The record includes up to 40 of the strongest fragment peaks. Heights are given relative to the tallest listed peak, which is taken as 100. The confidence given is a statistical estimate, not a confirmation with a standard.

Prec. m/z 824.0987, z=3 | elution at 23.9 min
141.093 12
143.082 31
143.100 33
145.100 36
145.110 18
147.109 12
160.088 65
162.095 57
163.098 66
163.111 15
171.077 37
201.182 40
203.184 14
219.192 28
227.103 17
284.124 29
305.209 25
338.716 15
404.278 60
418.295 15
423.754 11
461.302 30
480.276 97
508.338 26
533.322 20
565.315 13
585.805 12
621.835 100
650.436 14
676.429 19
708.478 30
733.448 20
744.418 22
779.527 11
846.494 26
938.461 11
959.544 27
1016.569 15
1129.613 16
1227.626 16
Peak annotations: 284.124 = int. GP[Oxidation]P[Oxidation] | 338.716 = y4++ | 423.754 = y6++ | 480.276 = y7++ | 508.338 = y2 | 565.315 = y9++ | 621.835 = y10++ | 676.429 = y4 | 733.448 = y5 | 846.494 = y6 | 959.544 = y7 | 1016.569 = y8 | 1129.613 = y9
Peptide: [iTRAQ8plex]-TGPP[Oxidation]GPSGISGP[Oxidation]P[Oxidation]GP[Oxidation]P[Oxidation]GPAGK[iTRAQ8plex]
Assignment confidence: speculative, 30%
Measured neutral mass: 2469.274 Da

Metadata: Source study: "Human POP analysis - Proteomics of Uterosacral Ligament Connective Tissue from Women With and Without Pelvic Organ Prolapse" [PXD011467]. The origin of the sample is Homo sapiens. Recorded for this sample: material: uterosacral ligament connective tissue. Protein cleavage by trypsin. Measured on Q Exactive.